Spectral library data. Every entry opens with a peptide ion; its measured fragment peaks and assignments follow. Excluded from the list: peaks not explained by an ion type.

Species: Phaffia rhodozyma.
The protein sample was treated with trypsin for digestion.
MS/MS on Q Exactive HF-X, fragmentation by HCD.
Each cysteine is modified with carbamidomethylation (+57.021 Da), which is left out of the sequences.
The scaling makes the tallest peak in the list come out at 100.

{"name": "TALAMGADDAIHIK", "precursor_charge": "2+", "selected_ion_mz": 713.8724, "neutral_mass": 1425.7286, "ions": [[110.07, 18, "Imm-H"], [129.10, 35, "y1-H2O"], [145.10, 28, "a2"], [147.11, 25, "y1"], [173.09, 99, "b2"], [286.18, 100, "b3"], [357.21, 53, "b4"], [397.26, 61, "y3"], [535.77, 14, "y10++"], [581.38, 17, "y5"], [811.43, 25, "y7"], [882.47, 19, "y8"], [939.49, 100, "y9"], [1070.53, 68, "y10"], [1141.57, 53, "y11"]]}
Confidence: 0.99